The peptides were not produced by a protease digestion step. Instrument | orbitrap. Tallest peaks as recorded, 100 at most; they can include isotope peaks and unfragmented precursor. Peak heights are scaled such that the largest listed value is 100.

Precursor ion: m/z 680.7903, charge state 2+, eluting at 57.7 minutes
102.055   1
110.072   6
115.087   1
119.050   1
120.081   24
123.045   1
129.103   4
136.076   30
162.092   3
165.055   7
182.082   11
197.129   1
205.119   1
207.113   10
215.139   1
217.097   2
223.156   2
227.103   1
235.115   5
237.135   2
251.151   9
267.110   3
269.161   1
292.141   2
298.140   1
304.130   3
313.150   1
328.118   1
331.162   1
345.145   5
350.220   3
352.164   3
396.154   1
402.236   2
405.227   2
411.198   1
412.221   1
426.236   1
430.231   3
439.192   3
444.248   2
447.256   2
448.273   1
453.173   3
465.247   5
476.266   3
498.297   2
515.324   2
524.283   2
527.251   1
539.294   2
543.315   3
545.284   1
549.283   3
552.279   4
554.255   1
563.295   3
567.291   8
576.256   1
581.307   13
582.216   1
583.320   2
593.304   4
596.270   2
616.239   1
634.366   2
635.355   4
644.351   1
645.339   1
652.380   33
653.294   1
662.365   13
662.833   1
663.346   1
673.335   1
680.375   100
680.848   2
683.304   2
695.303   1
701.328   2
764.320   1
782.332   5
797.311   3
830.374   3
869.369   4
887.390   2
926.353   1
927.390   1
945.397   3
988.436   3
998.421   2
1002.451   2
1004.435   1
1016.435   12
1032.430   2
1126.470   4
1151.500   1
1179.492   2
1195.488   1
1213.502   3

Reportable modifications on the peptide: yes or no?
Negative.

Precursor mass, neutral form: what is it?
Subtract 1.00728 from the m/z and multiply the result by 2: 1359.566 Da.

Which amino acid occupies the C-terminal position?
Tyrosine [Y].

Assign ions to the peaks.
182.082 y1 +Y, 345.145 y2 +Y, 797.311 y6, 926.353 y7 +E, 1126.470 y9 +SL, 1213.502 y10 +S, 701.328 b6, 830.374 b7 +E, 887.390 b8 +G, 1016.435 b9 +E, 1179.492 b10 +Y, 1195.488 y10-H2O, 217.097 b2-H2O, 304.130 b3-H2O, 998.421 b9-H2O, 207.113 a2, 673.335 a6, 988.436 a9, 1151.500 a10, 396.154 internal-EHE, 453.173 internal-EHEG, 102.055 imm(E), 110.072 imm(H), 120.081 imm(F), 136.076 imm(Y)

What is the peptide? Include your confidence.
FSSLEHEGEYY
Est. probability: 99%

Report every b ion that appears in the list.
b6, b7, b8, b9 and b10.

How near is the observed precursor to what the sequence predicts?
The expected m/z is 680.7882, making the error +3.0 ppm.